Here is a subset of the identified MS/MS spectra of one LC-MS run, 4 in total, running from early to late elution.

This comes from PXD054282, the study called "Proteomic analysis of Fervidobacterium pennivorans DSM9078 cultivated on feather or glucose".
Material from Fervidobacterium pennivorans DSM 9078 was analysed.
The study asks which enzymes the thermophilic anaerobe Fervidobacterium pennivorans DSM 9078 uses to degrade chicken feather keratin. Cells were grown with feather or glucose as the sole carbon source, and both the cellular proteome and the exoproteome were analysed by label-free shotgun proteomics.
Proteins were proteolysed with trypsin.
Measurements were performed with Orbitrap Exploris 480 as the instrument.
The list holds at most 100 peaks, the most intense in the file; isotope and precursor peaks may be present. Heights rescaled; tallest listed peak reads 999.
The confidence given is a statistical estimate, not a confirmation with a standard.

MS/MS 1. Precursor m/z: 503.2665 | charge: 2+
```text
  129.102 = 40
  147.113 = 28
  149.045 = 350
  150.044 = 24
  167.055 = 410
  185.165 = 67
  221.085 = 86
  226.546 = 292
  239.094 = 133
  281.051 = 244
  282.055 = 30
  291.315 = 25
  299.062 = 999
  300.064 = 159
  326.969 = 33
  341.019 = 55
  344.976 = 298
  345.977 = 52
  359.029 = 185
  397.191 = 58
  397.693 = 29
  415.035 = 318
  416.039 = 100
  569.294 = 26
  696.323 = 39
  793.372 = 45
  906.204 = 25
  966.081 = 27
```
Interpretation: LVPYADEAK [good, 90%]
Calculated mass: 1004.5179 Da
Matched intensity: 7%
Bonds covered: 3 of 8
Precursor neutral mass: 1004.518 Da
Annotated peaks: 185.165 (a2) | 397.191 (y7^2) | 793.372 (y7) | 129.102 (y1-H2O) | 696.323 (y6) | 397.693 (y7^2+i) | 147.113 (y1)

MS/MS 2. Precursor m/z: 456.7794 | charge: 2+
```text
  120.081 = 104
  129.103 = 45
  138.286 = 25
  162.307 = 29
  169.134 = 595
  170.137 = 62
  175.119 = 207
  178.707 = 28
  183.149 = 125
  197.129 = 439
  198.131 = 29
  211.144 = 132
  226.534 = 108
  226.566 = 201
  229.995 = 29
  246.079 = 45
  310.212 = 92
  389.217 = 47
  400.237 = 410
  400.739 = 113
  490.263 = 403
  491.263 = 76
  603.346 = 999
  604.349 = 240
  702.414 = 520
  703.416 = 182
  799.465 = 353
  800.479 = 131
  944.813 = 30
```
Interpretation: IPVITVDR [firm, 99%]
Calculated mass: 911.5440 Da
Matched intensity: 87%
Bonds covered: 6 of 7
Precursor neutral mass: 911.544 Da
Annotated peaks: 603.346 (y5) | 169.134 (internal PV-CO) | 702.414 (y6) | 197.129 (internal PV) | 400.237 (y7^2) | 490.263 (y4) | 799.465 (y7) | 604.349 (y5+i) | 175.119 (y1) | 703.416 (y6+i) | 211.144 (b2) | 183.149 (a2) | 400.739 (y7^2+i) | 310.212 (b3) | 491.263 (y4+i) | 170.137 (internal PV-CO+i) | 389.217 (y3) | 198.131 (internal PV+i)

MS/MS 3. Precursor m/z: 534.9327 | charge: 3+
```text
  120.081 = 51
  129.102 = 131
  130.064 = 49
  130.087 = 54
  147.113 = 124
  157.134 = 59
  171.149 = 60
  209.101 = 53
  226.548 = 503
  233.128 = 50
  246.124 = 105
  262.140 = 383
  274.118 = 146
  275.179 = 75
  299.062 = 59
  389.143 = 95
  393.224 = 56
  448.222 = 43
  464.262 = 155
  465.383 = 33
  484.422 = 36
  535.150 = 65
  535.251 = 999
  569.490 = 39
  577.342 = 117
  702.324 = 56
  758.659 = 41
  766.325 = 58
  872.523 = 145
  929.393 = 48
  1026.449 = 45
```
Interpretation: AIAHAIPYDDM[Oxidation]LEK [good, 90%]
Calculated mass: 1601.7759 Da
Matched intensity: 22%
Bonds covered: 6 of 13
Precursor neutral mass: 1601.776 Da
Annotated peaks: 464.262 (b5) | 129.102 (y1-H2O) | 147.113 (y1) | 577.342 (b6) | 157.134 (a2) | 766.325 (y6) | 393.224 (b4) | 130.087 (y1-NH3) | 929.393 (y7) | 1026.449 (y8)

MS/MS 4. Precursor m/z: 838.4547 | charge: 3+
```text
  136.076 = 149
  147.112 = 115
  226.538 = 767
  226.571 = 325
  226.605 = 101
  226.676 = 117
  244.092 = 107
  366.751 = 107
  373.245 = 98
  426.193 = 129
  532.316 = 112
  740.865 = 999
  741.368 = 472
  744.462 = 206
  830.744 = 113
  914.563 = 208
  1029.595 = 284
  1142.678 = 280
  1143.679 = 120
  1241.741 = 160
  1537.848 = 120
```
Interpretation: ENVTITTGNNEVVIDGILVNGTLK [good, 90%]
Calculated mass: 2512.3384 Da
Matched intensity: 34%
Bonds covered: 8 of 23
Precursor neutral mass: 2512.342 Da
Annotated peaks: 1029.595 (y10) | 1142.678 (y11) | 914.563 (y9) | 744.462 (y7) | 1241.741 (y12) | 426.193 (b4-H2O) | 1143.679 (y11+i) | 147.112 (y1) | 532.316 (y5) | 244.092 (b2)